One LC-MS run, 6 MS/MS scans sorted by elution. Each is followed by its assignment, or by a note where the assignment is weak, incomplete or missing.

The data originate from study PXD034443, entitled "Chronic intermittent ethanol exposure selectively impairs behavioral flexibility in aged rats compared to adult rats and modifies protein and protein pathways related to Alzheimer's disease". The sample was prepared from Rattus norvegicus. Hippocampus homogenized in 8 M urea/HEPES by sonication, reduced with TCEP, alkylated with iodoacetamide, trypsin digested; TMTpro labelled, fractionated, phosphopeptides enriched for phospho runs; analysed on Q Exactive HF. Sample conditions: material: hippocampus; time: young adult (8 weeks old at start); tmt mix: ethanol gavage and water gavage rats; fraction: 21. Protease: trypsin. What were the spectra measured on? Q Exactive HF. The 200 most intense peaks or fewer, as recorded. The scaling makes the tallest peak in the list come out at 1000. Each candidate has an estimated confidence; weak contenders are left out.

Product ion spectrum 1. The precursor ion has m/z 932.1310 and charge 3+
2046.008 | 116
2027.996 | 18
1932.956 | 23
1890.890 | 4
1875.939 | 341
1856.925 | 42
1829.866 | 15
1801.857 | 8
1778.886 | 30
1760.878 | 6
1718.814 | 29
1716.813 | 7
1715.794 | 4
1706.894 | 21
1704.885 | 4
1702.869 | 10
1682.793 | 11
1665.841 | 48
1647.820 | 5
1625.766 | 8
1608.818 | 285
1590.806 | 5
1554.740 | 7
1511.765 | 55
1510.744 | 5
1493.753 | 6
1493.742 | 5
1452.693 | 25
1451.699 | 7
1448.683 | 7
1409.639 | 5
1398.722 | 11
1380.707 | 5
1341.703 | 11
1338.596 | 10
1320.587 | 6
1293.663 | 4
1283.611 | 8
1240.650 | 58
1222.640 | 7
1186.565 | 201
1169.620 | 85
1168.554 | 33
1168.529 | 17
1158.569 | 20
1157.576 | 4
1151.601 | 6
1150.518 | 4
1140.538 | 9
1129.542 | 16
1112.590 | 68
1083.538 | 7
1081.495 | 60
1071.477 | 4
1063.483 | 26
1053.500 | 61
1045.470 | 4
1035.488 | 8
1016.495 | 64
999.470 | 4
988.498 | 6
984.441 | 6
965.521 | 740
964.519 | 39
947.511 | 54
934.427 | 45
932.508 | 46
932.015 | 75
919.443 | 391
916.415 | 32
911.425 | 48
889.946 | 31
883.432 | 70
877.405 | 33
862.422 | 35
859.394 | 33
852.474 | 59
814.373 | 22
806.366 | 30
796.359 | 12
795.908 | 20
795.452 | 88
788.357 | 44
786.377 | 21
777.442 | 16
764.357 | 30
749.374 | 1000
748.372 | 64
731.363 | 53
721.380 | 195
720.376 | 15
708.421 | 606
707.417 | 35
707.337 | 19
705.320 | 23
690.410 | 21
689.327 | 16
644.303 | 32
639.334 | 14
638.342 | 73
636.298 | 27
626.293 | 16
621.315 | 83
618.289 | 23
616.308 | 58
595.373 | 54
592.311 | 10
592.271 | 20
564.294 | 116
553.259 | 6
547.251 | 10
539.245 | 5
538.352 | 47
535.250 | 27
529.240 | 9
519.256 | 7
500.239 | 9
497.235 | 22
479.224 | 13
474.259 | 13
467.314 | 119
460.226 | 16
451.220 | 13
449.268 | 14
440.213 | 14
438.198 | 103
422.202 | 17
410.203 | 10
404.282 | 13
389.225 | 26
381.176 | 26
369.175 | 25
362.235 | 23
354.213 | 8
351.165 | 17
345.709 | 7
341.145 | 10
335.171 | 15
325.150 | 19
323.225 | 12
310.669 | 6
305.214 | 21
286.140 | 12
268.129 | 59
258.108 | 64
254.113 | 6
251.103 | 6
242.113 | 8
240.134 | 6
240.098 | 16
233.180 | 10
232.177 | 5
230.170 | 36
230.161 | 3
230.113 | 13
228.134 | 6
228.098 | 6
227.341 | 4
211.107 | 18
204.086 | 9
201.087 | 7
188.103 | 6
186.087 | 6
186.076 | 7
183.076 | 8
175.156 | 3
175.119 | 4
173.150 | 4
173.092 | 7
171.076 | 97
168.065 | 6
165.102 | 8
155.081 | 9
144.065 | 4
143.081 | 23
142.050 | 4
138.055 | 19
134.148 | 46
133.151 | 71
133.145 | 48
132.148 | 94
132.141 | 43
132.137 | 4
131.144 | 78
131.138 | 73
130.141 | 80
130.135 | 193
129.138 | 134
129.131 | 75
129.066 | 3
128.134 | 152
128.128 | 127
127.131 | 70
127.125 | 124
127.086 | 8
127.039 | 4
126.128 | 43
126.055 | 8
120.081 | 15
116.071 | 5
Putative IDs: not identified

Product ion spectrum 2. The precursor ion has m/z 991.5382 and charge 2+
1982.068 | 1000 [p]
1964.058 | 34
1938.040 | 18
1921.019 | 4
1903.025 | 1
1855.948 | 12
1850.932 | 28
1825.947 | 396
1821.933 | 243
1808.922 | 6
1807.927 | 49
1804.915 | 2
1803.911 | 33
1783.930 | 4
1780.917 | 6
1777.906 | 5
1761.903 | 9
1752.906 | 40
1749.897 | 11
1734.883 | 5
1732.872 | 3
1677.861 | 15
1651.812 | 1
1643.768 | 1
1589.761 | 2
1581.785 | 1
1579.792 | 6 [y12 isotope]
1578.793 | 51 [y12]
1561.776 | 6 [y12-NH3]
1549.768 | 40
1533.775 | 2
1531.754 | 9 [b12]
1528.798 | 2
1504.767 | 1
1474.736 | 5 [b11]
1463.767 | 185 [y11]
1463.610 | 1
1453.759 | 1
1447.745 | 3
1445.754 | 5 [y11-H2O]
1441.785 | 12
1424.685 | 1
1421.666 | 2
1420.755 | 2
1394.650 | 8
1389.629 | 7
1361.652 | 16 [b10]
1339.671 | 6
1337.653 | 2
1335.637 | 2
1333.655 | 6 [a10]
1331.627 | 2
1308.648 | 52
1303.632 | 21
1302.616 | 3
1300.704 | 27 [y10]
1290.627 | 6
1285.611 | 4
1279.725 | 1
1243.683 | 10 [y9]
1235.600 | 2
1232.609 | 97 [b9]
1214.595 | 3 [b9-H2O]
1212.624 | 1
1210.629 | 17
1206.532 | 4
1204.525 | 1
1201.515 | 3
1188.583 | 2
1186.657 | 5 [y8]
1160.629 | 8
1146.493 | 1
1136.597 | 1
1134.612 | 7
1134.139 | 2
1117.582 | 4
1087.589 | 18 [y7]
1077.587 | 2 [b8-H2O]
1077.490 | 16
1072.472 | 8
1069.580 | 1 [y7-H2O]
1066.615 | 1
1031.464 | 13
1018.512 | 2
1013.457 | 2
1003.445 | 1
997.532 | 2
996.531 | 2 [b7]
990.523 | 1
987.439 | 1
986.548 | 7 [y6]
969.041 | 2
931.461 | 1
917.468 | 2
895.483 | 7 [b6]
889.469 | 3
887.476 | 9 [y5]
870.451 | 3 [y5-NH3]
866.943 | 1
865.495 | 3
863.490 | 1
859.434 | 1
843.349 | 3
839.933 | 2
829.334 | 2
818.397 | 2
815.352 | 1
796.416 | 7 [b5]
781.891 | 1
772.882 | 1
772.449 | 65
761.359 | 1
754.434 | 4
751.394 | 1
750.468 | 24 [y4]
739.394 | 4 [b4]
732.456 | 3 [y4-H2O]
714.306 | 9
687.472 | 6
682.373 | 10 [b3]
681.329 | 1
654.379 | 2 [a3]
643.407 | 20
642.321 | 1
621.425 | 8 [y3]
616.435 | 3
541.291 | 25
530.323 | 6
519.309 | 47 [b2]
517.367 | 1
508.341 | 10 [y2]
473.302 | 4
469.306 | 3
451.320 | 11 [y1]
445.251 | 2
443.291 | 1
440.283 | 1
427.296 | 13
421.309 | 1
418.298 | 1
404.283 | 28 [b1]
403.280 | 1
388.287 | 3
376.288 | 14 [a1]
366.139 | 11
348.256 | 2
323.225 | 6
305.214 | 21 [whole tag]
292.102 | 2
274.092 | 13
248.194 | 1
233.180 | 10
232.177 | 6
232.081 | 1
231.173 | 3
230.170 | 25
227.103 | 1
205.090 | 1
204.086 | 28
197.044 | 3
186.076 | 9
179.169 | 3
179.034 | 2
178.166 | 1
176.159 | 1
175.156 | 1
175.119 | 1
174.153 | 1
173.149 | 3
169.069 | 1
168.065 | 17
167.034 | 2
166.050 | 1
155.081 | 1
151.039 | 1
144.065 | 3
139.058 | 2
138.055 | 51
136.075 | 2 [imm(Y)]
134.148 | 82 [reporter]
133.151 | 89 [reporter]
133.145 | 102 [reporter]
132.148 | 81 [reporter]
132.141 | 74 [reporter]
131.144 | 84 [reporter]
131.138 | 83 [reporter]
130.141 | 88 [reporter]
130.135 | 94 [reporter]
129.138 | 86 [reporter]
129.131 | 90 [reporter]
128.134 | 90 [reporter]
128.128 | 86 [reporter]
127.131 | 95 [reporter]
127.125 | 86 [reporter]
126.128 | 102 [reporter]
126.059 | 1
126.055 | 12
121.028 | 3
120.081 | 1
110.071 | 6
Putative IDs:
- (tmtpro)-VDYGGVTVDELGK(tmtpro) plus a sodium ion in place of a proton (+21.982 Da), site not determined, 90%

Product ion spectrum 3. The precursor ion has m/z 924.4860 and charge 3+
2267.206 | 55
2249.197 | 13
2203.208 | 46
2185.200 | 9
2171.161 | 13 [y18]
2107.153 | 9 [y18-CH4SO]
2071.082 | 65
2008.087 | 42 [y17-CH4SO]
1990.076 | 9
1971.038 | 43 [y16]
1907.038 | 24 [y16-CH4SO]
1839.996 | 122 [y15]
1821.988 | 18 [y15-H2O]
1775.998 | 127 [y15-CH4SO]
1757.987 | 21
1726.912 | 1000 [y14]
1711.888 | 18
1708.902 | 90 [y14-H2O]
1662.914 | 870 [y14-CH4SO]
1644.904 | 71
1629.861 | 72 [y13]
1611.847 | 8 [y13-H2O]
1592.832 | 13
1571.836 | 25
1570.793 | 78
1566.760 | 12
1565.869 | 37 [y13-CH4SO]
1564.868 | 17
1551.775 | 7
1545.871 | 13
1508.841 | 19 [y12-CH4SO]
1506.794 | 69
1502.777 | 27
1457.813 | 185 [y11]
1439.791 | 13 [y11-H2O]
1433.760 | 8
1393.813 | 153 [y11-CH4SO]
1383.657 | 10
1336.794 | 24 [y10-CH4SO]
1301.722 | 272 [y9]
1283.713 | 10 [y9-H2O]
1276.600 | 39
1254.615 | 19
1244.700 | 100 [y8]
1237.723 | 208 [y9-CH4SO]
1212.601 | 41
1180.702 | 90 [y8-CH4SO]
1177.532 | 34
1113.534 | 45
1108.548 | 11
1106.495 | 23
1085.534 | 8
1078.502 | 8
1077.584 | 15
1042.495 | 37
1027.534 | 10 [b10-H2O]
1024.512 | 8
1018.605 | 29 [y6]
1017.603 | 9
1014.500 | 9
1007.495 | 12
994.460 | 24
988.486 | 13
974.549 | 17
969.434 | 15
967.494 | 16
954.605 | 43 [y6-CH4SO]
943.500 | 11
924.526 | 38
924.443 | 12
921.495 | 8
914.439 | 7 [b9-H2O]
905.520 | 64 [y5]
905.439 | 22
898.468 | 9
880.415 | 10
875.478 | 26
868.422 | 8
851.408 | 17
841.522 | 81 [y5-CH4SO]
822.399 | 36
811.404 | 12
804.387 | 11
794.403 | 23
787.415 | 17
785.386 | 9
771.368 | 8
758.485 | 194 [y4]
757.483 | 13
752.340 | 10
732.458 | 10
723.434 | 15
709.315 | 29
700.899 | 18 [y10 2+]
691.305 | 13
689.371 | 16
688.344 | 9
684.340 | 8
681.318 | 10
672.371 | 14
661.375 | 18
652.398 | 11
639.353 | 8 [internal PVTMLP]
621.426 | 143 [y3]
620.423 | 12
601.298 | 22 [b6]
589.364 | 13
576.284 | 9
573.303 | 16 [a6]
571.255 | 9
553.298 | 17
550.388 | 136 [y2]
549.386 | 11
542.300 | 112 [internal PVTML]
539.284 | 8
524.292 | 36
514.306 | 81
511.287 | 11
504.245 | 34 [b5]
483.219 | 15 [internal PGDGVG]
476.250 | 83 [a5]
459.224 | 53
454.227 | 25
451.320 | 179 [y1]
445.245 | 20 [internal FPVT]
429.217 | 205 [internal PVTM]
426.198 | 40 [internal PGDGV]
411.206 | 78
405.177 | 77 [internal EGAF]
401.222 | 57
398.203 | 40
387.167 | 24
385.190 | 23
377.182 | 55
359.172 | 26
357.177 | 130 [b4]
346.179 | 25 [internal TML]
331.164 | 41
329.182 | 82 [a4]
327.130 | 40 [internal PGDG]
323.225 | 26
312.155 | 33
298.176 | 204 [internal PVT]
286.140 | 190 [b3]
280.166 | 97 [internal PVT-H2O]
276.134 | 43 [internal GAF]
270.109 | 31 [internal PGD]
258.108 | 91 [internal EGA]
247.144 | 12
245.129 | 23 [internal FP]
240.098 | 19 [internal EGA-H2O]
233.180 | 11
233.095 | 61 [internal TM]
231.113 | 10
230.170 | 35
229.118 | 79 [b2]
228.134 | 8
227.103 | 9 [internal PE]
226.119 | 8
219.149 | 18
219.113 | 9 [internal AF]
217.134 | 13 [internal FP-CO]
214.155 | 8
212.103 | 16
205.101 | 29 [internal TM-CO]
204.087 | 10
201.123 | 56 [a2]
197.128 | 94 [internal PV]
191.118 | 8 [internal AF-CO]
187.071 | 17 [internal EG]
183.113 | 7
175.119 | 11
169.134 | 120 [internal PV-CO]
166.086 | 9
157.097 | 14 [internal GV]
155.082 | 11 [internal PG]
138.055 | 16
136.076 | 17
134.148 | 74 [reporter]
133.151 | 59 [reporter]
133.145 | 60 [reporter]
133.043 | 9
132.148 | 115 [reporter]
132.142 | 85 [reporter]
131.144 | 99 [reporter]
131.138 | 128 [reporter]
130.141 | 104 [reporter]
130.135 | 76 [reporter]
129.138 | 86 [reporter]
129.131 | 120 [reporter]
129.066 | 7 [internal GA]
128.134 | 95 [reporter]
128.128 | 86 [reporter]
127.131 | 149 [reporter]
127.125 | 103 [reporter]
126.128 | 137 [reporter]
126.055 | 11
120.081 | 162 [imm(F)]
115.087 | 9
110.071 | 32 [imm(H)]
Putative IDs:
- VEGAFPVTMLPGDGVGPELM(ox)HAVK(tmtpro), 99%
Bond coverage: 19 of 23

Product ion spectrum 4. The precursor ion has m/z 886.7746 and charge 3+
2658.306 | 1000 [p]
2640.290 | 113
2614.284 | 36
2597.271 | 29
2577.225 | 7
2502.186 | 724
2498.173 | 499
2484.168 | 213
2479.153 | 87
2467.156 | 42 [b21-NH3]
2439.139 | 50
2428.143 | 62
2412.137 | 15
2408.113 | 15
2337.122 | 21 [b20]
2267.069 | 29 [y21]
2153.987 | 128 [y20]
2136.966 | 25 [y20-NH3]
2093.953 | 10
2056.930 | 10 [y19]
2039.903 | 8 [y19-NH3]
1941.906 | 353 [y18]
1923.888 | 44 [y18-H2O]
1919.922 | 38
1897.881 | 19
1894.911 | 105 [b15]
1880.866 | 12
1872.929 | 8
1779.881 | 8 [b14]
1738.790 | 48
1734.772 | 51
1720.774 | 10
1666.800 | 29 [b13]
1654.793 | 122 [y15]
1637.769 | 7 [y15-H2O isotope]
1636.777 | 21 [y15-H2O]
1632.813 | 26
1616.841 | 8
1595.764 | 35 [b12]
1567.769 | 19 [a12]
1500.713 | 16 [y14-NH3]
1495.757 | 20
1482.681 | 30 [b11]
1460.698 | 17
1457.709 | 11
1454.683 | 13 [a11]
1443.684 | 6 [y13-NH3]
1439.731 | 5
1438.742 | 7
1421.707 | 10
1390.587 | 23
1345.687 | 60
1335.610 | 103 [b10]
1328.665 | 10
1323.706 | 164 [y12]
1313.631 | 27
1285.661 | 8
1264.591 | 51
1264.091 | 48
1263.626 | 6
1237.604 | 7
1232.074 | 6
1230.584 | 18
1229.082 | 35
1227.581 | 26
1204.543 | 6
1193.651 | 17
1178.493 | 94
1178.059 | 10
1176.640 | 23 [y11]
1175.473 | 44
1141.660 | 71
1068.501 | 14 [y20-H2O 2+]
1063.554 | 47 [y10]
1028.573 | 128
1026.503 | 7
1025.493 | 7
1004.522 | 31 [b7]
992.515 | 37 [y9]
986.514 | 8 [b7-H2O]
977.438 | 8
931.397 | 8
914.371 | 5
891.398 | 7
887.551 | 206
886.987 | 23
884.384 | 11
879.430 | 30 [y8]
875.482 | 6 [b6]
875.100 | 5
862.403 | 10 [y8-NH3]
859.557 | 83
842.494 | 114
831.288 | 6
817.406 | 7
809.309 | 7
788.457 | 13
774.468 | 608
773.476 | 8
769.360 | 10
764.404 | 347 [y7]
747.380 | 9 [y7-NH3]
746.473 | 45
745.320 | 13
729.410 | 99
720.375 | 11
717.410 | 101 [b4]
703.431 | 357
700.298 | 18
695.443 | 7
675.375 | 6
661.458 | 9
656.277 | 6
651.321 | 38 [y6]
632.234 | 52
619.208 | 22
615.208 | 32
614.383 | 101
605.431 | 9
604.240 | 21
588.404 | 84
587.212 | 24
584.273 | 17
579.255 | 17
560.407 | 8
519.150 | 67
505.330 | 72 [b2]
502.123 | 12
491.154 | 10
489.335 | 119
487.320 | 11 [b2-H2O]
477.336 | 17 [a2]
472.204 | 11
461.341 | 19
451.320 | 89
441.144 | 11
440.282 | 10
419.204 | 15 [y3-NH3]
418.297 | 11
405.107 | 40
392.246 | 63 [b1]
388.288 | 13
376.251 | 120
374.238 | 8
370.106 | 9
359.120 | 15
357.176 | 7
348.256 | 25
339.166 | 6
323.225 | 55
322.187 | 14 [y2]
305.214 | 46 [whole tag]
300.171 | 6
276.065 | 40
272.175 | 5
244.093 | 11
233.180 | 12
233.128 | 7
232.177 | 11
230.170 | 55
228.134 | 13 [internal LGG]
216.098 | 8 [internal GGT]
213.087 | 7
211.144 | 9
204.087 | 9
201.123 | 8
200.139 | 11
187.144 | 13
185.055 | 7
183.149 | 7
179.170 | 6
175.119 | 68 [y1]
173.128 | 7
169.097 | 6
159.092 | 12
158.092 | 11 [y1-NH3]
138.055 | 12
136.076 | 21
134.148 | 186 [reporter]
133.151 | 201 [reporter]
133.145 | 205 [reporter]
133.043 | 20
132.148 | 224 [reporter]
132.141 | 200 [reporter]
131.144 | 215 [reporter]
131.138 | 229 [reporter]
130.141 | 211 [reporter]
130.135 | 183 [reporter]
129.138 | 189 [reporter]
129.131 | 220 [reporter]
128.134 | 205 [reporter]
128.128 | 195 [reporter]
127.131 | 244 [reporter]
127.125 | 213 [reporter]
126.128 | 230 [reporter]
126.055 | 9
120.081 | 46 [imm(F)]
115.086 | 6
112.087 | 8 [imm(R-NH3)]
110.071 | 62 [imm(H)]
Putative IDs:
- (tmtpro)-SIPDGTEHGDFLALDLGGTNFR with a sodium ion in place of a proton (+21.982 Da); the site is not settled, 90%

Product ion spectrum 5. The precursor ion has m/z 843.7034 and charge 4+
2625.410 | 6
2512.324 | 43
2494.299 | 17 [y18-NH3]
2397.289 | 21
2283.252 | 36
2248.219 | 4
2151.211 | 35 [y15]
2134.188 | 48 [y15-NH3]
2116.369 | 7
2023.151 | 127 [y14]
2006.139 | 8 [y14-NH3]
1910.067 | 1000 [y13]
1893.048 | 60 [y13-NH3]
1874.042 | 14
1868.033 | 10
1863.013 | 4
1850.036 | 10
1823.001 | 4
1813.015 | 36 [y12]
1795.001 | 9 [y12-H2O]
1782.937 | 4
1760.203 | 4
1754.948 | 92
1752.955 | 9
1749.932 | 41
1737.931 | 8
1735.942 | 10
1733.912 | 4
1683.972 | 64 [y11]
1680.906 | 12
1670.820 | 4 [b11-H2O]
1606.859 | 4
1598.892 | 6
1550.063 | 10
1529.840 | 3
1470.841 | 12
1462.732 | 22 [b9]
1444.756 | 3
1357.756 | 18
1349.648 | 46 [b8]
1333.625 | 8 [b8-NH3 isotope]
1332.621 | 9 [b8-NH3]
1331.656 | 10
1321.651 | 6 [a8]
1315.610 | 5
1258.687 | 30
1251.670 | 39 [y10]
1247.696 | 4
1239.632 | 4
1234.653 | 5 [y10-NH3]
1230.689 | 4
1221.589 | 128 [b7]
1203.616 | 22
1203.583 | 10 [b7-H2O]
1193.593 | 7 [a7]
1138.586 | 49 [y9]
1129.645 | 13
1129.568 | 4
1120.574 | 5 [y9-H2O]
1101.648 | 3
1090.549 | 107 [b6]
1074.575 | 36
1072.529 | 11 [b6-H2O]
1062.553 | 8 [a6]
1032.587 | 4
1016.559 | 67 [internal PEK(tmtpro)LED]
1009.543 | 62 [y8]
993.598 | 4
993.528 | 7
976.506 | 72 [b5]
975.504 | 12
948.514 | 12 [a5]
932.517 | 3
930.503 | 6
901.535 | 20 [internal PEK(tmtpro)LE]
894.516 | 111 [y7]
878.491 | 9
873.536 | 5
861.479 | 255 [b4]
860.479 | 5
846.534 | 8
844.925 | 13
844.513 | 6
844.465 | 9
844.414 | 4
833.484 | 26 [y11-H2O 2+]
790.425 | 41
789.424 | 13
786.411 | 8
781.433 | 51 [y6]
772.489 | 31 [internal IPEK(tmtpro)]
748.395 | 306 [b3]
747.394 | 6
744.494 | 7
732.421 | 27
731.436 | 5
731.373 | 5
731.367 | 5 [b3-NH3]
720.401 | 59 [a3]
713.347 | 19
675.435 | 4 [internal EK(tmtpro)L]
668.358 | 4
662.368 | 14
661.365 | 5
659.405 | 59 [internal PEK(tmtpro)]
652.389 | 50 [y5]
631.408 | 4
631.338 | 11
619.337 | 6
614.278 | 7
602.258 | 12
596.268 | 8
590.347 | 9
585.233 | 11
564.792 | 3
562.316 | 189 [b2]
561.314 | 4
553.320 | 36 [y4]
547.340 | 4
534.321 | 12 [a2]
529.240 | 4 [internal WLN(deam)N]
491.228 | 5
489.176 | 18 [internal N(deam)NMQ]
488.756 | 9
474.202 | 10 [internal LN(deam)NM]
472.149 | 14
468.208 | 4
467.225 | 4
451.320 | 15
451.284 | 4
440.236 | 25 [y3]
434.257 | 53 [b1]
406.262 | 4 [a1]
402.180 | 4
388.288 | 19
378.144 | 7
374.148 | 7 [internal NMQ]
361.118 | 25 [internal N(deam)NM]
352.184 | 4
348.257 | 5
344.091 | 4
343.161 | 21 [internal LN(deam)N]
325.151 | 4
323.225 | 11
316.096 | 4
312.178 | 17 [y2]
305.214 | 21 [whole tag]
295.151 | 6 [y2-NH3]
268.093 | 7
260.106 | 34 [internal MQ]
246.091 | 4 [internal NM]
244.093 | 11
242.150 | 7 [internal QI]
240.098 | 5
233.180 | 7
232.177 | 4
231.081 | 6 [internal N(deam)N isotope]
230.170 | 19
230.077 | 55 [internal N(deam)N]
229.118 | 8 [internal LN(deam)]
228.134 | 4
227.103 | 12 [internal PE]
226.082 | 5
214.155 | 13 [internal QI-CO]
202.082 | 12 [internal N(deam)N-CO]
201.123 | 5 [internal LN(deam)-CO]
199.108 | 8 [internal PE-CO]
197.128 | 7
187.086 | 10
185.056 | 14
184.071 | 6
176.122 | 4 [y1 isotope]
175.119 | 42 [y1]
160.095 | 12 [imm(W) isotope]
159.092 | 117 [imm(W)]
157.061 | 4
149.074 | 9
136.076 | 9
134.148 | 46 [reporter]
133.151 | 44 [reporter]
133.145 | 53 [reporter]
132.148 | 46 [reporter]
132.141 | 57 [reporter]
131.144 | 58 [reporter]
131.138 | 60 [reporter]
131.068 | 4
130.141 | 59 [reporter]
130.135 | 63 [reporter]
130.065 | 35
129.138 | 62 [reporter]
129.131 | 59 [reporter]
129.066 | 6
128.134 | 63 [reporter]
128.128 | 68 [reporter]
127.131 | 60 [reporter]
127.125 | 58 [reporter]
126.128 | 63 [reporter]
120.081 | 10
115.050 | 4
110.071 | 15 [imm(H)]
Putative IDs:
- (tmtpro)-EQWLN(deam)NMQIPEK(tmtpro)LEDLEVIQHR, 90%
- (tmtpro)-EQWLNN(deam)MQIPEK(tmtpro)LEDLEVIQHR, 5%
Bond coverage: 21 of 21

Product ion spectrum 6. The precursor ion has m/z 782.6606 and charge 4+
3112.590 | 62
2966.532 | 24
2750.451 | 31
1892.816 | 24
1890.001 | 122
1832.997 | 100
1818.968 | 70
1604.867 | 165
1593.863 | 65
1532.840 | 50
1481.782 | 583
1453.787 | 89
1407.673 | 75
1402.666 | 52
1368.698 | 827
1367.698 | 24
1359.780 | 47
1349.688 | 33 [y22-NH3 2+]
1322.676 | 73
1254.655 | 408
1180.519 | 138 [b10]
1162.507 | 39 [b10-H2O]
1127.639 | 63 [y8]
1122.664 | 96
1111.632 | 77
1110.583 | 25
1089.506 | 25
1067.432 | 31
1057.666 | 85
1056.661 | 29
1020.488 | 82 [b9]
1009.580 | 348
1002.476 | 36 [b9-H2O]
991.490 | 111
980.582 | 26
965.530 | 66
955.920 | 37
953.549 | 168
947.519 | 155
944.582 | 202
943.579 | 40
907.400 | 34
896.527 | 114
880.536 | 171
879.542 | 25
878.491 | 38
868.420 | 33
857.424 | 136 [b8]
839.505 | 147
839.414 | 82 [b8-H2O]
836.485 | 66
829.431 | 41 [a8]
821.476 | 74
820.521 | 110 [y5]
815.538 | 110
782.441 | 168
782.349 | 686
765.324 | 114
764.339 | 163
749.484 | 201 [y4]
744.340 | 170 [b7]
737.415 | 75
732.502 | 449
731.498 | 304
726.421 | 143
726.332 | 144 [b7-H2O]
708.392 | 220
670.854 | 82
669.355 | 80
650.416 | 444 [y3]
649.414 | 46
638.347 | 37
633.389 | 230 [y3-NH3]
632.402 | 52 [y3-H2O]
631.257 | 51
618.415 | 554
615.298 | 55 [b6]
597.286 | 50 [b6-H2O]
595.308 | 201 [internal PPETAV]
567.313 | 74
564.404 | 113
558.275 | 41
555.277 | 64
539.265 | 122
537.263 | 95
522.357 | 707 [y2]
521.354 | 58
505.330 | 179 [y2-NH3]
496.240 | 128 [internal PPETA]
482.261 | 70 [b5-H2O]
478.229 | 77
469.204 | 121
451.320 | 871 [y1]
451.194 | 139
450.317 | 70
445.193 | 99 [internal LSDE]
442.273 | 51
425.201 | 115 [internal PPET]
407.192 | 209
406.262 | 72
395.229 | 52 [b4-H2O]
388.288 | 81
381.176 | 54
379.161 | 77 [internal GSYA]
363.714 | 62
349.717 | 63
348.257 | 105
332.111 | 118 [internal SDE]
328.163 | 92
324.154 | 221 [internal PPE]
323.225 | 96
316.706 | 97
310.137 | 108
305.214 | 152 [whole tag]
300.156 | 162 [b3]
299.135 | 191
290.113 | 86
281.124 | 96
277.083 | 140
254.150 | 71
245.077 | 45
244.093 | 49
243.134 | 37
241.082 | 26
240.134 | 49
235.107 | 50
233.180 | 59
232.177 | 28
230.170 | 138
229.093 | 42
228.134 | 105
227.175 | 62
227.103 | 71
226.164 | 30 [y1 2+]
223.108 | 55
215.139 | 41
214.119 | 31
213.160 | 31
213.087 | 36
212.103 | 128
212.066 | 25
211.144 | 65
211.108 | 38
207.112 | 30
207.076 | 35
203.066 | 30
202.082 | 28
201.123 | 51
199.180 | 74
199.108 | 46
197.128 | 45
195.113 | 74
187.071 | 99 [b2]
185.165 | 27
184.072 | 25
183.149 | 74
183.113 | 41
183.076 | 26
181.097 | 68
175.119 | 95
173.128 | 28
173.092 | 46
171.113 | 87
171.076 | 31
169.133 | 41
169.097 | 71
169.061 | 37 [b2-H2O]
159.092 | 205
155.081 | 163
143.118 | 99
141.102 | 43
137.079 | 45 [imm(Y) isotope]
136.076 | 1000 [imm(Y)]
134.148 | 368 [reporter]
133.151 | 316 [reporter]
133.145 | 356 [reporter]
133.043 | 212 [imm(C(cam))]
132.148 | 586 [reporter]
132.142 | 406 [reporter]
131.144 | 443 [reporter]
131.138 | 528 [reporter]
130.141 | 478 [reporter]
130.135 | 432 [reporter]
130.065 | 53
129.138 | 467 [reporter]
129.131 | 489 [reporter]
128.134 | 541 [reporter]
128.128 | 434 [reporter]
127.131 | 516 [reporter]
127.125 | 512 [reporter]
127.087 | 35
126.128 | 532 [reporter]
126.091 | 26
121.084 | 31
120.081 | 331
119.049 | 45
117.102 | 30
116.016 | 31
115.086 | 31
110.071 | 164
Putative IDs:
- EGILSDEIYC(cam)PPETAVLLGSYAVQAK(tmtpro), 90%
Bond coverage: 13 of 25